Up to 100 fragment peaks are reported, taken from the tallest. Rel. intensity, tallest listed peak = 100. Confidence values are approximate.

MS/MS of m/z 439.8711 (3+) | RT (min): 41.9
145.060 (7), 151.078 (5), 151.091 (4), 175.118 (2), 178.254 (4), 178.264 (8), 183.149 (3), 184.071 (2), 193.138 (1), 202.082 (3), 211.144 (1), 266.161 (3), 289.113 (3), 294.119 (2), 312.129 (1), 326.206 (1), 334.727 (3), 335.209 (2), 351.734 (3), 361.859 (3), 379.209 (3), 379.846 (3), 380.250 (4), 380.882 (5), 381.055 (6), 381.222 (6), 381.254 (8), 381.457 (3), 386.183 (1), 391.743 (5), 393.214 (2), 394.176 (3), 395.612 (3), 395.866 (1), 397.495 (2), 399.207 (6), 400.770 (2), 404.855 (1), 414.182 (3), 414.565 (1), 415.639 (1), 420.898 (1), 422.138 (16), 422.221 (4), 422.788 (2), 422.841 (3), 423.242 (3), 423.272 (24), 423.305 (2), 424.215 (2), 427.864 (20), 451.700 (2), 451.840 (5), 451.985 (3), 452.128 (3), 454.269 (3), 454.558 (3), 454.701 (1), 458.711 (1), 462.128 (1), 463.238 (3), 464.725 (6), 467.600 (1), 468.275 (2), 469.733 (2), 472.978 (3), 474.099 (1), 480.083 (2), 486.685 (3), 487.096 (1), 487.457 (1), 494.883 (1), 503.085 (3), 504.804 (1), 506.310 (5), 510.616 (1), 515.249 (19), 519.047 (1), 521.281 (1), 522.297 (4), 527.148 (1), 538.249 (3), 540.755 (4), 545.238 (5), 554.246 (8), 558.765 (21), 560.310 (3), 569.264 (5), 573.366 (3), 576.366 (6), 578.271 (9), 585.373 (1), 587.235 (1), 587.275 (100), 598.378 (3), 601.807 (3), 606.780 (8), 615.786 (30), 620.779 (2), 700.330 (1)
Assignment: SGGSTMFRDFGR
P(correct): 0.99
Elemental formula: C55H84N18O18S; Calculated mass: 1316.5932 Da; Error: -1.3 ppm; Explained intensity: 43%; Bonds covered: 8 of 11; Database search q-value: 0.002; Neutral mass: 1316.591 Da
Assignments:
175.118,y1
379.209,y3
399.207,y6²⁺
464.725,y7²⁺
515.249,y8²⁺
558.765,y9²⁺
587.275,y10²⁺
615.786,y11²⁺
145.060,b2
202.082,b3
289.113,b4
578.271,y10-H2O²⁺
606.780,y11-H2O²⁺
184.071,b3-H2O

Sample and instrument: The sample was prepared from Homo sapiens. Conditions of this sample: material: brain tumor tissue; clinical group: medulloblastoma; extract: HLA class I immunoprecipitation (W6/32). The spectra come from peptides that were not subjected to protease digestion. The instrument in this experiment was Orbitrap Fusion Lumos; ions were fragmented by CID.